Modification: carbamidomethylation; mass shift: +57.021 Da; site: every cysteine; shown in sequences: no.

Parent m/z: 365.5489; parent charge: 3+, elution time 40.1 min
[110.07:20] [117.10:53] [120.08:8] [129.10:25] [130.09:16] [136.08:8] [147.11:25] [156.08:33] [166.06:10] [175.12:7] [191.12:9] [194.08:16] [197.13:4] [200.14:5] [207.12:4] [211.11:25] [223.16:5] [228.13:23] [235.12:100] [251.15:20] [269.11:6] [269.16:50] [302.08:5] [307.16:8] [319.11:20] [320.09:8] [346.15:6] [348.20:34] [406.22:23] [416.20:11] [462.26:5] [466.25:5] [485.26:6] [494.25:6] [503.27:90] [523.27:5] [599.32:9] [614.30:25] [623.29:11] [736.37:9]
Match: RHEAELVLK
P(correct): 80%
Runners-up: another sequence or form (20%)
Peak annotations: imm(H) 110.07, y1-18 129.10, y1-17 130.09, y1 147.11, b8-17^2 466.25, b4 494.25, b5 623.29, b6 736.37

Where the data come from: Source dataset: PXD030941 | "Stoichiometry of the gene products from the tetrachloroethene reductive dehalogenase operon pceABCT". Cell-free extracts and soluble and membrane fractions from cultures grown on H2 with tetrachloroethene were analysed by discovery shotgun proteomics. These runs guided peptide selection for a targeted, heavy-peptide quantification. Digested with trypsin. The data come from Orbitrap Exploris 480.